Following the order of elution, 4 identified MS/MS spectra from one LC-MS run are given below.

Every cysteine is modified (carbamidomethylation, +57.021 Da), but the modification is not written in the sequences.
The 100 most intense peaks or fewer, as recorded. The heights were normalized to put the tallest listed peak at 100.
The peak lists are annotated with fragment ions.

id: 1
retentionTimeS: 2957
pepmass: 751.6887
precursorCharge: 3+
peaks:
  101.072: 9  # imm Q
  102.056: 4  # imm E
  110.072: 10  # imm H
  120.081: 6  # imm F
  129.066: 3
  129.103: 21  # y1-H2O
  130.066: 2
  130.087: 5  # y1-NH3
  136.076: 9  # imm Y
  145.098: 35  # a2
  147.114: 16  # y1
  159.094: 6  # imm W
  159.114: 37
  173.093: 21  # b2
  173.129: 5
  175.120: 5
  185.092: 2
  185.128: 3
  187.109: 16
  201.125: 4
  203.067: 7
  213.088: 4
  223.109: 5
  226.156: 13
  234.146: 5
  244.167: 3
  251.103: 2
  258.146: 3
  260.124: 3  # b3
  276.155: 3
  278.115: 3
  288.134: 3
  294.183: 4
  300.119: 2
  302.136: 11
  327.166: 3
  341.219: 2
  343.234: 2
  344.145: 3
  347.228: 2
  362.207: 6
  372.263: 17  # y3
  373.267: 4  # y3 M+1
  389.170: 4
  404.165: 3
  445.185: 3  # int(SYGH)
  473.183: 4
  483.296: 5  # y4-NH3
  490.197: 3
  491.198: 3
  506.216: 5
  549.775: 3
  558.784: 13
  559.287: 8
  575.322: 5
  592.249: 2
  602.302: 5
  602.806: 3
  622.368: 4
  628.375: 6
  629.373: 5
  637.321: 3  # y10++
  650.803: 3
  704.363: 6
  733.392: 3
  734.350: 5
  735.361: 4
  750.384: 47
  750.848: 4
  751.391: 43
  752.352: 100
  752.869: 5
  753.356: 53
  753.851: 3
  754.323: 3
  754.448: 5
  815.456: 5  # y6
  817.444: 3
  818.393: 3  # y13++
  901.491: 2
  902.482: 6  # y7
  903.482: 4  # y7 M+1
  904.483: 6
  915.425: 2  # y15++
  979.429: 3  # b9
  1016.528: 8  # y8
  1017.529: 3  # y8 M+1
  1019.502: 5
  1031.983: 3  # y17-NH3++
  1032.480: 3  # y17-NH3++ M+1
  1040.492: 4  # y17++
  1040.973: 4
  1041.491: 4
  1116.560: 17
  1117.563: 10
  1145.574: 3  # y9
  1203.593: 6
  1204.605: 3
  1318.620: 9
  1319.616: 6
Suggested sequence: TASYGHFTNQENSWEQPKK at M+1
Certainty: 99%

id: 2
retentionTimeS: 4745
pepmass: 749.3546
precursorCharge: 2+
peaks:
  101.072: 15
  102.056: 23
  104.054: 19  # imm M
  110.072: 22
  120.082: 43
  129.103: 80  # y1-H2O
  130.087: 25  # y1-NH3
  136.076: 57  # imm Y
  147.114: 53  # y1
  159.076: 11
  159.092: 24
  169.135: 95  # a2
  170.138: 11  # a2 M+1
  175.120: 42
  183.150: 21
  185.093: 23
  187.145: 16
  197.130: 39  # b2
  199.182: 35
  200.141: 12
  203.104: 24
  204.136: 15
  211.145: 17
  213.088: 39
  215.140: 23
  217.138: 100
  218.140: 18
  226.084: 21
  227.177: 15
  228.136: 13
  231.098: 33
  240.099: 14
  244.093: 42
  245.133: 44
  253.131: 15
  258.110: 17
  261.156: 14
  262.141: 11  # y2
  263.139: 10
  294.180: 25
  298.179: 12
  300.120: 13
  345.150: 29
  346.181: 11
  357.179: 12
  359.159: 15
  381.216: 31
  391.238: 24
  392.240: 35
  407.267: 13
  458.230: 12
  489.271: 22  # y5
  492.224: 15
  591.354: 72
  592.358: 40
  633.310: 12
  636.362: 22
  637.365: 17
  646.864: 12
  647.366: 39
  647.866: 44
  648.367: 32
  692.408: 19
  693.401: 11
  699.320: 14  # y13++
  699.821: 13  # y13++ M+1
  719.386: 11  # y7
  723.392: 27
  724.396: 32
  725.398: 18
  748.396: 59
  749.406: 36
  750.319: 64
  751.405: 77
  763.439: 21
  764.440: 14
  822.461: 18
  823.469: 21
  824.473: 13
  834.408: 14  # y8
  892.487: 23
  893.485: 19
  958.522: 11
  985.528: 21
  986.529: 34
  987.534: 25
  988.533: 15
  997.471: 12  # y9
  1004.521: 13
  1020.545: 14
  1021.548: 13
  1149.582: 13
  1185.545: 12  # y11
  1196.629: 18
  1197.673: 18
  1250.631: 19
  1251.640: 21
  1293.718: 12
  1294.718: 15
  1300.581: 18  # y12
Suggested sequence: VPDSTYDMVGGLDK at M+1
Certainty: 98%

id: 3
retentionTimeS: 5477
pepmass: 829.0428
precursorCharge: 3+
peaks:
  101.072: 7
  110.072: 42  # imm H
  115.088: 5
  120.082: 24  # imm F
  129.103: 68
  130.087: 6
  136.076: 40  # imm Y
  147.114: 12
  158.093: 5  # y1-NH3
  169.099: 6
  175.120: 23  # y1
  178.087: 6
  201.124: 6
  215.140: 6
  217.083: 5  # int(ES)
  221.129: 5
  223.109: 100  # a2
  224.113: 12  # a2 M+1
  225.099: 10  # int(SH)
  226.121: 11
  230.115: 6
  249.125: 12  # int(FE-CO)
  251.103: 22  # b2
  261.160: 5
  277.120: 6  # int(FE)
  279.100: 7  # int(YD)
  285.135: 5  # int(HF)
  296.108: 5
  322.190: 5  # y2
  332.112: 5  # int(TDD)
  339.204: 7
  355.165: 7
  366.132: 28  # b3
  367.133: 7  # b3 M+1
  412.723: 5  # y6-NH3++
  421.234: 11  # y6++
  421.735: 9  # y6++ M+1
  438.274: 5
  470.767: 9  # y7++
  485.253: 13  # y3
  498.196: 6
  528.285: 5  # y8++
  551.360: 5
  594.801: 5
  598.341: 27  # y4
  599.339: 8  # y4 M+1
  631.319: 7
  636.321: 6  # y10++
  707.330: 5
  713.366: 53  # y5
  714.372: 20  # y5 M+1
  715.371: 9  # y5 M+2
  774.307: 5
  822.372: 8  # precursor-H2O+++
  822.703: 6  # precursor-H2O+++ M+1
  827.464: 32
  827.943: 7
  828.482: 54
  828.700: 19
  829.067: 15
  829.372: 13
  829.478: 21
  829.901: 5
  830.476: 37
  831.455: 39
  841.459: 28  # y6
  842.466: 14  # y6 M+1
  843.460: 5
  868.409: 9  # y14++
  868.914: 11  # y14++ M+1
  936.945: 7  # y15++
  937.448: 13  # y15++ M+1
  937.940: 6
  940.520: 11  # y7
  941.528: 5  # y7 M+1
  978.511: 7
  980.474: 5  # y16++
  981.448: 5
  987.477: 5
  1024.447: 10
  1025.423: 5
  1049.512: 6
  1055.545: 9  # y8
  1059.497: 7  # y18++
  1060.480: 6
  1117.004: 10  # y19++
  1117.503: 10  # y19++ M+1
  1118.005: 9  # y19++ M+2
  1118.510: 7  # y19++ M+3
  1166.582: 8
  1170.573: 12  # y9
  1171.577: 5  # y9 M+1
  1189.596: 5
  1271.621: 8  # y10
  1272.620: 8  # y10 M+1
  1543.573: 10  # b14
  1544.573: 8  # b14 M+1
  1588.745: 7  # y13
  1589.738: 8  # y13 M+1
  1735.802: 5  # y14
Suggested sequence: SYDASSHFESTTDDVKDIYFR at M+2
Certainty: 99%

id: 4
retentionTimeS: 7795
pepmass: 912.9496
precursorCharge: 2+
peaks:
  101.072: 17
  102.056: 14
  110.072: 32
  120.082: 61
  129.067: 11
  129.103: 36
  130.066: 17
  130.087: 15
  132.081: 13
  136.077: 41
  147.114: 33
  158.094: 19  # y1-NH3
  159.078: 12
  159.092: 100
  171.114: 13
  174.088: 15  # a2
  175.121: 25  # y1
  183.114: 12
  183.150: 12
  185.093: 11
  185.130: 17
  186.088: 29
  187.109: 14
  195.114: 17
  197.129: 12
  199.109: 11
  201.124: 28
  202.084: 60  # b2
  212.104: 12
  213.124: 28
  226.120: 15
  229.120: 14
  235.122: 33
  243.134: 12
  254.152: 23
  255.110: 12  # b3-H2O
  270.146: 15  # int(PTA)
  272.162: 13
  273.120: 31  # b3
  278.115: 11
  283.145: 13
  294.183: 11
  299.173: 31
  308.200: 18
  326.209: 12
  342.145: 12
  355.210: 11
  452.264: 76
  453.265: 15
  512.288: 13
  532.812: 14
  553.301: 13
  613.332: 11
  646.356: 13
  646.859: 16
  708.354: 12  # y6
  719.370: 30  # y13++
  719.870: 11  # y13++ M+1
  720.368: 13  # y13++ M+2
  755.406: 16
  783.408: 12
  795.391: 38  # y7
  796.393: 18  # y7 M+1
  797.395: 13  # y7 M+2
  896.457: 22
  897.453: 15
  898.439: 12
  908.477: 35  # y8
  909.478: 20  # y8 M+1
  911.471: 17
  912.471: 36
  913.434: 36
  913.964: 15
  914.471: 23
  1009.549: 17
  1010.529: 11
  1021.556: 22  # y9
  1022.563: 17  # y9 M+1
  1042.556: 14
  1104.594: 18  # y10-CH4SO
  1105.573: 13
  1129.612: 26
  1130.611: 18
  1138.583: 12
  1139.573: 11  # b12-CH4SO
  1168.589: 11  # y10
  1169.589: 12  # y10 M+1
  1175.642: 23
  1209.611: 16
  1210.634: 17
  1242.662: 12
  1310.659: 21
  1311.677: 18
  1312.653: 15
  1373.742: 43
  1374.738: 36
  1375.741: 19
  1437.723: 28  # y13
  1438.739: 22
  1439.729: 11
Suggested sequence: NSANPTAM[Oxidation]ILSSAMMLR at M+1
Certainty: 99%

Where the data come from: Source species: Candida albicans. The study examines how loss of the main mitochondrial RNA-degrading complex (mtEXO) changes the mitochondrial proteome of Candida albicans. Proteins from mitochondria isolated from mutant and control strains were compared by LC-MS/MS. Enzyme used for proteolysis: trypsin. Measured on LTQ Orbitrap Elite (HCD).